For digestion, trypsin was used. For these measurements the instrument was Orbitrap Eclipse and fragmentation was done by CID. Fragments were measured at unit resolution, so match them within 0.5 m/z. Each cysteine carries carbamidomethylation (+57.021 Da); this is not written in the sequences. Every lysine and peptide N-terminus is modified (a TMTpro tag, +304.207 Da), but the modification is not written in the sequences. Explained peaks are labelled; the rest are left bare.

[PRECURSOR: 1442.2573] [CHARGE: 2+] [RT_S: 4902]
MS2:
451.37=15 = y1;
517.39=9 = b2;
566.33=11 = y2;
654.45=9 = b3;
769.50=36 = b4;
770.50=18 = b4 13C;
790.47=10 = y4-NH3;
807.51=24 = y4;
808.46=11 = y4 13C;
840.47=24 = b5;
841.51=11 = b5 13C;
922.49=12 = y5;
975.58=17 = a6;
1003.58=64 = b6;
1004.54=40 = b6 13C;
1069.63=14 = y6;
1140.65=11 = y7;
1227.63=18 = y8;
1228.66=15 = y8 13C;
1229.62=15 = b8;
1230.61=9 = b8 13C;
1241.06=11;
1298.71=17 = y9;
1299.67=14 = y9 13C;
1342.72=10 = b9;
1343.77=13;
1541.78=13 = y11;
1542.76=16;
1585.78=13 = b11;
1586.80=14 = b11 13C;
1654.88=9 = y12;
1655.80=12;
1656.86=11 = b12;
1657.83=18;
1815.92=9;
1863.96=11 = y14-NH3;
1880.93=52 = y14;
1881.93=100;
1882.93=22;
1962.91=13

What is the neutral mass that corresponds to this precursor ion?
The calculation (m/z − 1.00728) × 2 returns 2882.500 Da.

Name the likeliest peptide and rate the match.
VLHDAYPELNEASAFDQIDK
Confidence: secure, 99%

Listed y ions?
y1, y2, y4, y5, y6, y7, y8, y9, y11, y12 and y14.

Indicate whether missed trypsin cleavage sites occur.
No, none.

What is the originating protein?
Elongation factor Tu (tuf, A0A291QDM5), residues 35 to 54.